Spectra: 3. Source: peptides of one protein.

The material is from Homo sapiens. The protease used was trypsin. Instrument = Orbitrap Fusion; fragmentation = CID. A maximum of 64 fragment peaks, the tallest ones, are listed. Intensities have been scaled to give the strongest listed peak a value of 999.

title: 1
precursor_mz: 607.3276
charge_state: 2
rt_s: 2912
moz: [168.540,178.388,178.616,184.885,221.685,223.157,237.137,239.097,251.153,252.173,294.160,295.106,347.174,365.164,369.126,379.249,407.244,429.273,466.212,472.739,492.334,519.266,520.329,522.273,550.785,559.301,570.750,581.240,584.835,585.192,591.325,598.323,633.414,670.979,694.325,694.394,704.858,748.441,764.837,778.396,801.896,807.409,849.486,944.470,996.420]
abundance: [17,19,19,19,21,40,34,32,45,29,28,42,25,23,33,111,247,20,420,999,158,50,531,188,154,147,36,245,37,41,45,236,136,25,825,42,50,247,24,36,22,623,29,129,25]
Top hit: LGVHILDTCSR, very high
Peak labels:
365.164,y3
466.212,y4
581.240,y5
694.325,y6
807.409,y7
944.470,y8
472.739,y8²⁺
522.273,y9²⁺
550.785,y10²⁺
407.244,b4
520.329,b5
633.414,b6
748.441,b7
849.486,b8
252.173,b3-H2O
379.249,a4
492.334,a5
598.323,parent-H2O²⁺
223.157,internal HI-CO
237.137,internal VH
251.153,internal HI
294.160,internal GVH

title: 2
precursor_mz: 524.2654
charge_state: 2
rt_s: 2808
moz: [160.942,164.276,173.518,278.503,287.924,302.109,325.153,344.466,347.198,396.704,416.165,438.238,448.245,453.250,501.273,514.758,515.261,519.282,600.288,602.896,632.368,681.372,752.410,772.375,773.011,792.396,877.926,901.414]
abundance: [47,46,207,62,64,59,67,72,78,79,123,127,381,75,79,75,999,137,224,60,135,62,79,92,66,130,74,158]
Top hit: (+27.99)-NIC(+57.02)IATAEK, high
Peak labels:
347.198,y3
448.245,y4
519.282,y5
632.368,y6
792.396,y7
396.704,y7²⁺
453.250,y8²⁺
416.165,b3
600.288,b5
772.375,b7
901.414,b8
501.273,y5-H2O
515.261,parent-H2O²⁺

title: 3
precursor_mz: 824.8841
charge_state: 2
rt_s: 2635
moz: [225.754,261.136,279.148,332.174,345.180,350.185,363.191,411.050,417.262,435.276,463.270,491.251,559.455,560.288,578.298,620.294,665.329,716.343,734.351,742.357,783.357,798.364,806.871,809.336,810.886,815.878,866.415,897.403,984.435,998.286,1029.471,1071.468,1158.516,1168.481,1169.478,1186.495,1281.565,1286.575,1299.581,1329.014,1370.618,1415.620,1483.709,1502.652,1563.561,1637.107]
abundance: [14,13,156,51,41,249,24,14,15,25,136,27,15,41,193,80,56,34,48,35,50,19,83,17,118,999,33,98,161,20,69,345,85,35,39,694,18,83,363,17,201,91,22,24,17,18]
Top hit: (+27.99)-HLAIDSSNYEQESK, high
Peak labels:
363.191,y3
491.251,y4
620.294,y5
783.357,y6
897.403,y7
984.435,y8
1071.468,y9
1186.495,y10
1299.581,y11
1370.618,y12
1483.709,y13
742.357,y13²⁺
279.148,b2
350.185,b3
463.270,b4
578.298,b5
665.329,b6
866.415,b8
1029.471,b9
1158.516,b10
1286.575,b11
1415.620,b12
1502.652,b13
345.180,y3-H2O
1168.481,y10-H2O
1169.478,y10-NH3
1281.565,y11-H2O
261.136,b2-H2O
332.174,b3-H2O
560.288,b5-H2O
734.351,b7-H2O
435.276,a4
815.878,parent-H2O²⁺

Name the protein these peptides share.
Metabotropic glutamate receptor 3 (GRM3, Q14832).

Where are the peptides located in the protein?
LGVHILDTCSR (91-101), NICIATAEK (238-246), HLAIDSSNYEQESK (376-389).

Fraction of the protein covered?
The covered part amounts to 34 of 879 residues (4%).